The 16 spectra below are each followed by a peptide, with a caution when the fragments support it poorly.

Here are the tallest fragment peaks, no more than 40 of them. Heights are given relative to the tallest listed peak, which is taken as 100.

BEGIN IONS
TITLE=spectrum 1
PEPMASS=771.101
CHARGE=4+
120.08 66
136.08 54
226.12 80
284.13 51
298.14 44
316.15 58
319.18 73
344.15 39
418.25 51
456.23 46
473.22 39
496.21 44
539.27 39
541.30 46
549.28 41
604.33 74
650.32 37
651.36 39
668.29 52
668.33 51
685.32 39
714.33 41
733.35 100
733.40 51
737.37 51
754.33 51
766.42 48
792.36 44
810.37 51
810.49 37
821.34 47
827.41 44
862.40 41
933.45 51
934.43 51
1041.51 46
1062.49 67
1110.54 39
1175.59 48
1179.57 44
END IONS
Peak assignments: 136.08 immonium Y, 226.12 int AGP, 284.13 int GPE, 298.14 b(3)-H2O+, 316.15 b(3)+, 319.18 y(3)+, 344.15 int DDL, 418.25 y(4)+, 604.33 y(5)+, 650.32 y(12)-H2O++, 733.35 y(6)+, 792.36 y(15)-NH3++, 821.34 b(7)+, 827.41 y(16)-H2O++, 862.40 y(7)+, 933.45 y(8)+, 934.43 b(8)+, 1062.49 y(9)+, 1175.59 y(10)+, 1179.57 y(22)-H2O++
Hits:
  SDLFQDDLYPDTAGPEAALEAEEWVSGR (prob. 90%)
Cleavages seen: 11 of 27; From protein: Coronin-1B (CORO1B, Q9BR76); Protein positions: 356-383; Protein's organism: Homo sapiens; Neutral mass: 3080.375 Da

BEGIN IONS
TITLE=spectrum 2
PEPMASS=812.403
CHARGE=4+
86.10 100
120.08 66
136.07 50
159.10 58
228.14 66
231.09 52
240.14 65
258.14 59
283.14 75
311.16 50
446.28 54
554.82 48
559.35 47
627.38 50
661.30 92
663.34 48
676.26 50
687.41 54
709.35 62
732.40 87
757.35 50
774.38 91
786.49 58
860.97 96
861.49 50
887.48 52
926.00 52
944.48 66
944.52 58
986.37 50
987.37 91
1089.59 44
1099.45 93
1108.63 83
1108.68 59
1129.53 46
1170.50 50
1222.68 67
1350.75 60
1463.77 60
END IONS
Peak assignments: 86.10 immonium L/I, 120.08 immonium F, 258.14 int ASV, 283.14 a(2)+, 446.28 y(3)+, 559.35 y(4)+, 687.41 y(5)+, 732.40 y(12)++, 786.49 y(6)+, 860.97 y(15)++, 986.37 b(8)+, 1099.45 b(9)+, 1170.50 b(10)+
Hits:
  YFTNETDDIANLEASVLENPSHVQLWLK (prob. 90%)
Cleavages seen: 9 of 27; From protein: Zinc finger C3H1 domain-containing protein (ZFC3H1, O60293); Protein positions: 1339-1366; Protein's organism: Homo sapiens; Neutral mass: 3245.583 Da

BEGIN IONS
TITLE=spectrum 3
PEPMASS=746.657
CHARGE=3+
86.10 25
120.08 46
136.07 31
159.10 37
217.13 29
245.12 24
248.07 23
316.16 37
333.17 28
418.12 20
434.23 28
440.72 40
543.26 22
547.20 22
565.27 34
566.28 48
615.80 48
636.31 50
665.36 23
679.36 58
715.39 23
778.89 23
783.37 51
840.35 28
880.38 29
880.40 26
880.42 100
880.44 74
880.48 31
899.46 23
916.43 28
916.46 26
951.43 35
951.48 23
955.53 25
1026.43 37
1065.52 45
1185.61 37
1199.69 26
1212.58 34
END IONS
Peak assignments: 120.08 immonium F, 248.07 b(2)+, 333.17 y(3)+, 440.72 y(8)++, 565.27 y(5)+, 636.31 y(6)+, 783.37 y(7)+, 880.42 y(8)+, 1212.58 y(11)+
Hits:
  SC[Carbamidomethyl]STFEQWFNAPFAMTGEK (prob. 90%)
Cleavages seen: 7 of 18; From protein: SWI/SNF-related matrix-associated actin-dependent regulator of chromatin subfamily A member 4 (SMARCA4, P51532); Protein positions: 935-953; Protein's organism: Homo sapiens; Neutral mass: 2236.949 Da

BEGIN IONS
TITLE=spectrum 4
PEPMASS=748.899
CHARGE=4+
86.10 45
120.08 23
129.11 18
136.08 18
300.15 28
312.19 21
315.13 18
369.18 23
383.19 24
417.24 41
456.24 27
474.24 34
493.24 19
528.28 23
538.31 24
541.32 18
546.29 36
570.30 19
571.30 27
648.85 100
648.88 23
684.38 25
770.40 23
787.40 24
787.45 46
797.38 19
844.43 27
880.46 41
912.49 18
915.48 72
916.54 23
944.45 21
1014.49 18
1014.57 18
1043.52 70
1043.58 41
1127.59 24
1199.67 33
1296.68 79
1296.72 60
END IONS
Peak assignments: 300.15 int ADL, 315.13 int AGAD, 417.24 y(3)+, 474.24 b(4)+, 528.28 y(4)-H2O+, 546.29 y(4)+, 648.85 y(11)++, 684.38 y(12)++, 770.40 y(6)-NH3+, 844.43 b(7)+, 915.48 y(7)+, 1127.59 b(10)+, 1296.68 y(11)+
Hits:
  SWSLLEQLGLAGADLAAPGVQQQLELER (prob. 90%)
Cleavages seen: 8 of 27; From protein: Serine/threonine-protein kinase N1 (PKN1, Q16512); Protein positions: 12-39; Protein's organism: Homo sapiens; Neutral mass: 2991.567 Da

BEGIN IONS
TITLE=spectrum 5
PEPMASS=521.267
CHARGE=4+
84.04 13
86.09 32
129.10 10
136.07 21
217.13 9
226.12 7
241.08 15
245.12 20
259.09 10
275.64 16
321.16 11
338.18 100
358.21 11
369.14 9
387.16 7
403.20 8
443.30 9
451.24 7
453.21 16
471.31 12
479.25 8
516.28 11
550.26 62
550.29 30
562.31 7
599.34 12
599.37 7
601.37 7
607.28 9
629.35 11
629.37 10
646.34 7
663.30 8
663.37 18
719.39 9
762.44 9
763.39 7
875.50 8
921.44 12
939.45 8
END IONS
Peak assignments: 84.04 immonium E-H2O, 86.09 immonium L/I, 275.64 y(4)++, 321.16 y(2)-NH3+, 338.18 y(2)+, 358.21 int PFL, 403.20 b(4)+, 453.21 y(3)+, 516.28 b(5)+, 550.26 y(4)+, 601.37 a(6)+, 629.37 b(6)+, 921.44 y(7)+
Hits:
  ASPFLLQYIQEEIPDYR (prob. 90%)
Cleavages seen: 7 of 16; From protein: Phosphoribosyl pyrophosphate synthase-associated protein 2 (PRPSAP2, O60256); Protein positions: 165-181; Protein's organism: Homo sapiens; Neutral mass: 2081.039 Da

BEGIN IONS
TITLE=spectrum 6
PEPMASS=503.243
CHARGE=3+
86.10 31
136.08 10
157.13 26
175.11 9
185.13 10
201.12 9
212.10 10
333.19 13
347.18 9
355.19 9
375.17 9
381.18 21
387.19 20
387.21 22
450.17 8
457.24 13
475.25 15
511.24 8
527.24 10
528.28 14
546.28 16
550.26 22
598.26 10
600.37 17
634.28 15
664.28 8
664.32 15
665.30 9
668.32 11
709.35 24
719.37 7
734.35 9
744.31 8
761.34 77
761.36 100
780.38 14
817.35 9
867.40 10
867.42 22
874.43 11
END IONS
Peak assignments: 86.10 immonium L/I, 136.08 immonium Y, 157.13 a(2)+, 185.13 b(2)+, 201.12 int IS, 355.19 b(4)-H2O+, 375.17 int TC[Carbamidomethyl]I, 381.18 y(6)++, 387.21 y(3)+, 450.17 int STTC[Carbamidomethyl], 550.26 y(4)+, 634.28 b(6)+, 664.32 y(5)+, 761.36 y(6)+, 874.43 y(7)+
Hits:
  AISTTC[Carbamidomethyl]IPNYPDR (prob. 99%)
Cleavages seen: 6 of 12; From protein: Phosducin-like protein 3 (PDCL3, Q9H2J4); Protein positions: 149-161; Protein's organism: Homo sapiens; Neutral mass: 1506.707 Da

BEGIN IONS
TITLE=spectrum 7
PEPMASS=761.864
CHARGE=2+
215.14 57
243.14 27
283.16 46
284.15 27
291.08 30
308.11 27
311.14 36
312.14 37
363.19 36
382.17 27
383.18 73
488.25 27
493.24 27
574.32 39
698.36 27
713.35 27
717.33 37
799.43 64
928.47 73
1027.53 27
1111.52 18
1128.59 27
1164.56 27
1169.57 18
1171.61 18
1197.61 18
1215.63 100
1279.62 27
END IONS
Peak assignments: 308.11 b(2)+, 488.25 y(4)+, 799.43 y(7)+, 928.47 y(8)+, 1027.53 y(9)+, 1128.59 y(10)+, 1197.61 y(11)-H2O+, 1215.63 y(11)+
Hits:
  FC[Carbamidomethyl]STVETPLPSER (prob. 99%)
Cleavages seen: 6 of 12; From protein: Protein FAM124A (FAM124A, Q86V42); Protein positions: 437-449; Protein's organism: Homo sapiens; Neutral mass: 1521.713 Da

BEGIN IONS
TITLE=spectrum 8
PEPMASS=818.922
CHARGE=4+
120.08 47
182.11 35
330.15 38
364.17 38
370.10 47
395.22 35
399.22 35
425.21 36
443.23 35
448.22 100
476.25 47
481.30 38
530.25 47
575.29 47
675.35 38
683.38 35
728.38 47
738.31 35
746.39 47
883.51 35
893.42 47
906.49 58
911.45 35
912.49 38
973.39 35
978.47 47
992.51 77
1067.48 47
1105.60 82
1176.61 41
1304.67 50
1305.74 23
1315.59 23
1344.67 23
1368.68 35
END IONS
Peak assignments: 425.21 int PQQA, 448.22 y(4)+, 530.25 y(5)-NH3+, 675.35 y(6)+, 728.38 y(7)-H2O+, 746.39 y(7)+, 992.51 y(9)+, 1105.60 y(10)+, 1176.61 y(11)+, 1304.67 b(13)+
Hits:
  LVYPPGFMGLAASLYYPQQAIVFAQVSGER (prob. 60%)
  another sequence or form (prob. 40%)
Neutral mass: 3271.659 Da

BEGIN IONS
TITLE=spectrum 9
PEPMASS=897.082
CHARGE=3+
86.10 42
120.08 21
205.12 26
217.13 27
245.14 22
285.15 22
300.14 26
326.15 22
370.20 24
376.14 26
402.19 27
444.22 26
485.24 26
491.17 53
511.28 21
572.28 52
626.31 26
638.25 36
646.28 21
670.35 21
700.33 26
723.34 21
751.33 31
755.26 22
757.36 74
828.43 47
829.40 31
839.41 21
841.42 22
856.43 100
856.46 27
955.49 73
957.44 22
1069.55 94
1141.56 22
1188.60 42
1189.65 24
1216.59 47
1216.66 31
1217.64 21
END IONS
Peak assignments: 86.10 immonium L/I, 120.08 immonium F, 205.12 y(2)+, 444.22 b(4)+, 491.17 int PYDD, 572.28 b(5)+, 638.25 int PYDDF, 700.33 b(6)+, 751.33 int PYDDFI, 757.36 b(7)+, 828.43 a(8)+, 839.41 b(8)-NH3+, 856.43 b(8)+, 955.49 b(9)+, 1069.55 b(10)+, 1188.60 a(11)+, 1216.59 b(11)+
Hits:
  RDTAQQGVVNFPYDDFIQC[Carbamidomethyl]VMSV (prob. 90%)
Cleavages seen: 9 of 22; From protein: Sorcin (SRI, P30626); Protein positions: 176-198; Protein's organism: Homo sapiens; Neutral mass: 2688.224 Da

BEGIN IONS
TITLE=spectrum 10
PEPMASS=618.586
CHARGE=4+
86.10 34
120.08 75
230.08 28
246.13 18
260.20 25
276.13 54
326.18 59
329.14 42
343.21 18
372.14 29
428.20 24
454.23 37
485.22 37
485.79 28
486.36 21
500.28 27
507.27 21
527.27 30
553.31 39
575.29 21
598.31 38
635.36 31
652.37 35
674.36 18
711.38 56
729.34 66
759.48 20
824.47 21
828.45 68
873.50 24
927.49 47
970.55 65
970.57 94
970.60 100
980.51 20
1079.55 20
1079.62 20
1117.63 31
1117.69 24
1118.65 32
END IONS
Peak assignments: 86.10 immonium L/I, 120.08 immonium F, 260.20 y(2)+, 276.13 b(2)+, 329.14 int VDN, 372.14 int PNC[Carbamidomethyl], 485.79 y(8)++, 486.36 y(4)+, 652.37 int PLDQVV, 759.48 y(6)+, 927.49 b(8)+, 970.57 y(8)+, 1117.63 y(9)+
Hits:
  FQPLDQVVVDNVFPNC[Carbamidomethyl]ILLLK (prob. 90%)
Cleavages seen: 7 of 20; From protein: Ribonuclease H2 subunit B (RNASEH2B, Q5TBB1); Protein positions: 110-130; Protein's organism: Homo sapiens; Neutral mass: 2470.315 Da

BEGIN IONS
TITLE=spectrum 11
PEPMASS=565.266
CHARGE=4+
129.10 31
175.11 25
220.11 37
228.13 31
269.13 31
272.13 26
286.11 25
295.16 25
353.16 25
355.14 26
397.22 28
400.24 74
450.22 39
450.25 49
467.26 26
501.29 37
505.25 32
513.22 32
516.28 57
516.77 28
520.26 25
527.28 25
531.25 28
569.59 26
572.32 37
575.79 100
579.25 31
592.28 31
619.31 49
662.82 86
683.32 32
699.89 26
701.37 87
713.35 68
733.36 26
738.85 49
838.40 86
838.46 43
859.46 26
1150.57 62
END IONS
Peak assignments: 228.13 b(2)+, 353.16 int SQH, 400.24 y(4)+, 501.29 y(5)+, 572.32 y(6)+, 575.79 y(11)++, 619.31 y(12)++, 662.82 y(13)++, 701.37 y(7)+, 713.35 y(14)++, 1150.57 y(11)+
Hits:
  VQQSSESSTSSPSQHEATPGAR (prob. 90%)
Cleavages seen: 9 of 21; Neutral mass: 2257.035 Da

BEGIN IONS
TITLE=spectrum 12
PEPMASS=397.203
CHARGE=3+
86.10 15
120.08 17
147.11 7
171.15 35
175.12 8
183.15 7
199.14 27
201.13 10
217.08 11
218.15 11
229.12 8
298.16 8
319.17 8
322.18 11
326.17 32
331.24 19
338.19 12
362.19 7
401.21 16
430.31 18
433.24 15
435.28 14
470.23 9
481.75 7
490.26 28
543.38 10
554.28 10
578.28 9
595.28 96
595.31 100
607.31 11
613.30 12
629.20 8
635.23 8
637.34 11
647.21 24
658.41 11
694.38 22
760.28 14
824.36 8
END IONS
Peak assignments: 86.10 immonium L/I, 147.11 y(1)+, 201.13 y(2)-NH3+, 217.08 b(2)+, 218.15 y(2)+, 331.24 y(3)+, 543.38 y(5)+, 629.20 b(6)-H2O+, 647.21 b(6)+, 658.41 y(6)+
Hits:
  DTDEADLVLAK (prob. 99%)
Cleavages seen: 6 of 10; From protein: Chromobox protein homolog 5 (CBX5, P45973); Protein positions: 144-154; Protein's organism: Homo sapiens; Neutral mass: 1188.587 Da

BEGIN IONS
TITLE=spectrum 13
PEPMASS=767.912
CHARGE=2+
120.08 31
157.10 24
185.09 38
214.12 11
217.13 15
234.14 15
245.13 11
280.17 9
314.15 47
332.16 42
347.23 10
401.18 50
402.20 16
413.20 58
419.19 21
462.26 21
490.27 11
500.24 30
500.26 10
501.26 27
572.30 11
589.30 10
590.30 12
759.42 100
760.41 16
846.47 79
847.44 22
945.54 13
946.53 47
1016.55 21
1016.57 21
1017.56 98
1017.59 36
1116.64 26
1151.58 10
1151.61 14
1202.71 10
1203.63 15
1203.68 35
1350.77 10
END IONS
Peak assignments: 120.08 immonium F, 157.10 a(2)+, 185.09 b(2)+, 234.14 y(2)+, 245.13 int PF, 314.15 b(3)-H2O+, 332.16 b(3)+, 347.23 y(3)+, 401.18 b(4)-H2O+, 419.19 b(4)+, 462.26 y(4)+, 500.24 b(5)-H2O+, 589.30 b(6)+, 590.30 b(6)+ isotope, 759.42 y(7)+, 846.47 y(8)+, 945.54 y(9)+, 1016.57 y(10)+
Hits:
  SPFSVAVSPSLDLSK with an M+1 precursor (prob. 90%)
Cleavages seen: 10 of 14; Neutral mass: 1533.809 Da (M+1 peak)

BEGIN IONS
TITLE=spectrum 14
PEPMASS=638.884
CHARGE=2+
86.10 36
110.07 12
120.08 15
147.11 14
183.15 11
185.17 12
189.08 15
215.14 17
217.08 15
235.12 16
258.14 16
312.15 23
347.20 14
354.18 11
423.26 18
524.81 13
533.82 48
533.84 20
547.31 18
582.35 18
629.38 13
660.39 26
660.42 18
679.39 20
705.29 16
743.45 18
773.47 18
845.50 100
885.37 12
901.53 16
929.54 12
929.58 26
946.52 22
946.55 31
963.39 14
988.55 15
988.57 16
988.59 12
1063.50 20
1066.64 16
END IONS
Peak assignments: 86.10 immonium L/I, 110.07 immonium H, 147.11 y(1)+, 183.15 a(2)+, 258.14 y(2)-NH3+, 524.81 y(9)-H2O++, 533.82 y(9)++, 582.35 y(10)++, 629.38 b(6)-H2O+, 743.45 y(6)+, 929.58 y(8)+, 1066.64 y(9)+
Hits:
  LPHSVLLEIQK (prob. 99%)
Cleavages seen: 5 of 10; From protein: Phosphoserine aminotransferase (PSAT1, Q9Y617); Protein positions: 17-27; Protein's organism: Homo sapiens; Neutral mass: 1275.753 Da

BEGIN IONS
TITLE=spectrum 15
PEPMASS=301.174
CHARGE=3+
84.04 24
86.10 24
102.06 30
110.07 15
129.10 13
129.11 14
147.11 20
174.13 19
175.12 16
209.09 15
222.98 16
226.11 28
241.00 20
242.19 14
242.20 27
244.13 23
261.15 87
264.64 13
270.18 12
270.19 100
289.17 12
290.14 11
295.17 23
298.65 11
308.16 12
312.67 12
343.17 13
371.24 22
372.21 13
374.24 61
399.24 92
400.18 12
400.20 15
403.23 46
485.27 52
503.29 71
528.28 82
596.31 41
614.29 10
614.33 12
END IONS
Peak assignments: 84.04 immonium E-H2O, 86.10 immonium L/I, 102.06 immonium E, 147.11 y(1)+, 242.20 a(2)+, 244.13 y(2)-NH3+, 261.15 y(2)+, 264.64 b(4)++, 270.19 b(2)+, 295.17 p-H2O+++, 312.67 b(5)-NH3++, 371.24 a(3)+, 374.24 y(3)+, 399.24 b(3)+, 485.27 y(4)-H2O+, 503.29 y(4)+, 528.28 b(4)+
Hits:
  RIEELNK (prob. 98%)
Cleavages seen: 5 of 6; Neutral mass: 900.500 Da

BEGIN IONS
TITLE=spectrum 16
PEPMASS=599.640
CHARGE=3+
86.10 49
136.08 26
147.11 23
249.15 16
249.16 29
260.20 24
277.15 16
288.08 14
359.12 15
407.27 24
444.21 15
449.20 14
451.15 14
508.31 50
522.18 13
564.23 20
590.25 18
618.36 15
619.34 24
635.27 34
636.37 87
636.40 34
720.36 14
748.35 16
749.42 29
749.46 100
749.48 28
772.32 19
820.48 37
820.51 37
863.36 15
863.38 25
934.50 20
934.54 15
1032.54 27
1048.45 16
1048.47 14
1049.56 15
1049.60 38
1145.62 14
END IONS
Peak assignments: 86.10 immonium L/I, 136.08 immonium Y, 147.11 y(1)+, 260.20 y(2)+, 277.15 b(2)+, 288.08 int GDD, 407.27 y(3)+, 449.20 b(4)+, 508.31 y(4)+, 564.23 b(5)+, 618.36 y(5)-H2O+, 619.34 y(5)-NH3+, 635.27 b(6)+, 636.37 y(5)+, 748.35 b(7)+, 749.46 y(6)+, 820.51 y(7)+, 863.38 b(8)+, 934.54 y(8)+, 1032.54 y(9)-NH3+, 1048.45 b(10)+, 1049.56 y(9)+, 1145.62 y(10)-NH3+
Hits:
  LYGDDALDNALQTFIK (prob. 99%)
Cleavages seen: 13 of 15; From protein: Exportin-7 (XPO7, Q9UIA9); Protein positions: 855-870; Protein's organism: Homo sapiens; Neutral mass: 1795.898 Da

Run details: organism=Homo sapiens. Shotgun proteome profiling of a human induced pluripotent stem cell line using a long monolithic silica C18 column without prefractionation. Replicate injections were measured to build a protein database; no experimental comparison is designed. The peptides result from digestion with trypsin. Source instrument: TripleTOF 5600.